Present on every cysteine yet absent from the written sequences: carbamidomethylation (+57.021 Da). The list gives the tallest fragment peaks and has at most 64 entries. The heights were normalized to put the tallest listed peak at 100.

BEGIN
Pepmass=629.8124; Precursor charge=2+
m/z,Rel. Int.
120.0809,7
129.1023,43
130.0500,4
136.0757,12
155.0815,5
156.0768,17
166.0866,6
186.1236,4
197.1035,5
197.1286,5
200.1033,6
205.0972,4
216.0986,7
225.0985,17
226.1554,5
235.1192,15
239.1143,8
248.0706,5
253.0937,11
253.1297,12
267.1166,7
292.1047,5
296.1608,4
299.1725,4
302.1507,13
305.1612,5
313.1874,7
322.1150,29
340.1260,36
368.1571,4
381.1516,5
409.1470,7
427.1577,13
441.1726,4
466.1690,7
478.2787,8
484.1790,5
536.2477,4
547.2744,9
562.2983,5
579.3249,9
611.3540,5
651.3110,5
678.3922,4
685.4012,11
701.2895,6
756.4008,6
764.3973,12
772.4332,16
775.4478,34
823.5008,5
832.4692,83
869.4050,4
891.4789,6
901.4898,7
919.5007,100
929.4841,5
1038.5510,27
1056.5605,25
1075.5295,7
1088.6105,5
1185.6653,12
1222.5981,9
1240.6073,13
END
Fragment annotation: 120.08 imm(F) | 155.08 internal GP | 166.09 y1 | 197.10 internal HS-CO | 197.13 internal PV | 225.10 internal HS | 253.09 internal DH | 305.16 y2-NH3 | 322.12 b3-H2O | 340.13 b3 | 409.15 b4-H2O | 427.16 b4 | 466.17 b5-H2O | 478.28 y4 | 484.18 b5 | 547.27 b11²⁺ | 562.30 y5-NH3 | 579.32 y5 | 678.39 y6 | 775.45 y7 | 832.47 y8 | 901.49 y9-H2O | 919.50 y9 | 1038.55 y10-H2O | 1056.56 y10 | 1075.53 b11-H2O
Top hit: SDHSGPVTGVRF (very high, 99%)
PTMs: none | Elemental formula: C54H83N17O18 | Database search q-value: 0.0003 | Protein: Pre-mRNA-processing factor 19 (prp-19, Q10051) | Position in protein: 460-471 | Organism: Caenorhabditis elegans | Measured neutral mass: 1257.610 Da | Order not fixed by the main ion series: S1-D2, G9-R11

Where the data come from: Taxon: Caenorhabditis elegans. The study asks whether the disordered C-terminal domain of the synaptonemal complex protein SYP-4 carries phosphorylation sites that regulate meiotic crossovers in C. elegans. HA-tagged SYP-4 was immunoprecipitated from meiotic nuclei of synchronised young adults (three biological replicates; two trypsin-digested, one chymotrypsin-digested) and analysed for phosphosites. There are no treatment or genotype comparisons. The sample: strain: syp-4::ha(ie29); gfp::cosa-1(meIs8); genotype: HA-tagged SYP-4, GFP-tagged COSA-1; material: meiotic nuclei from germline; time: young adult (48 hours after L1); medium: peptone-enriched nematode growth medium with E. coli OP50; treatment: bait: anti-HA antibody (SYP-4::HA); extract: anti-HA immunoprecipitation, in-gel digestion. Cleaved with chymotrypsin.